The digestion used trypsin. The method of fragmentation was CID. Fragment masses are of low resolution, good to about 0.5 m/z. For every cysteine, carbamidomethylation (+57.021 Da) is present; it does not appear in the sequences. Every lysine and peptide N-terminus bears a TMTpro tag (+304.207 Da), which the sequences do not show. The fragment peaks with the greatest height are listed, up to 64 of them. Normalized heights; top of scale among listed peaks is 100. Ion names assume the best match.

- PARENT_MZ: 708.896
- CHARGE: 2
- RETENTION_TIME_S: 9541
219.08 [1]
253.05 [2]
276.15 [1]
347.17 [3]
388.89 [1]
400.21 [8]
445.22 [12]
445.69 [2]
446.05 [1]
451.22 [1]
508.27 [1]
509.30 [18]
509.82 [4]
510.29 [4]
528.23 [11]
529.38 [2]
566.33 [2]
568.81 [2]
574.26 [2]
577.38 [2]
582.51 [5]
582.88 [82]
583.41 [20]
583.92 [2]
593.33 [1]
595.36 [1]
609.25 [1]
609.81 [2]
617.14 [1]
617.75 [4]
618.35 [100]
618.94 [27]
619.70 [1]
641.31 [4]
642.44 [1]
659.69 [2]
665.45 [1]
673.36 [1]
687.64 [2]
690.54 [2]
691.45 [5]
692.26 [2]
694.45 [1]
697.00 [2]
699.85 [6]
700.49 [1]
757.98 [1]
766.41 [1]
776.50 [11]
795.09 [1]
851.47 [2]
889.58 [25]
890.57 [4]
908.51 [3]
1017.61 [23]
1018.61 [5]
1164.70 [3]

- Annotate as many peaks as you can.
  400.21 [y3 +FAY], 528.23 [y4 +Q], 641.31 [y5 +L], 908.51 [y8 +GPL], 509.30 [b2 +GF], 566.33 [b3 +G], 776.50 [b5 +PL], 889.58 [b6 +L], 1017.61 [b7 +Q], 1164.70 [b8 +F], 699.85 [precursor-H2O++], 529.38 [y4 iso1], 642.44 [y5 iso1], 1018.61 [b7 iso1]

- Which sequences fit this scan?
  GFGPLLQFAY (0.99)

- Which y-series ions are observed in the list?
  y3, y4, y5 and y8.